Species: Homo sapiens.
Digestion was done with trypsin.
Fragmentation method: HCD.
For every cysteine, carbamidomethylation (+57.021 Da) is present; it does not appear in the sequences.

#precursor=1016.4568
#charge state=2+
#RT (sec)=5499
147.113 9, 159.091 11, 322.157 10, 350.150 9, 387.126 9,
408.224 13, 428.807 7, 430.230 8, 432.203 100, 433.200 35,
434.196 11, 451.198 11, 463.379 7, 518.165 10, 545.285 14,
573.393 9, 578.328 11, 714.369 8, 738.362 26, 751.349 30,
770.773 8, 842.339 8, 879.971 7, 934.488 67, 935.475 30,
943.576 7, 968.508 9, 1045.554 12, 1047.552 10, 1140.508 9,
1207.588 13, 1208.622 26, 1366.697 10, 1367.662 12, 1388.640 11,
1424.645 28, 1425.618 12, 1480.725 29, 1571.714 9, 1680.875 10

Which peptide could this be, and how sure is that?
VVDM[+15.9949]FGCCLPVCAVNFK (0.90)

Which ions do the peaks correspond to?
{"147.113": "y1", "408.224": "y3", "578.328": "y5", "738.362": "y6", "934.488": "y8", "1047.552": "y9", "1207.588": "y10", "1424.645": "y12", "1571.714": "y13"}

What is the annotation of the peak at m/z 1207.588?
The ion at m/z 1207.588 is y10, corresponding to the last 10 residues (CLPVCAVNFK), charge 1+.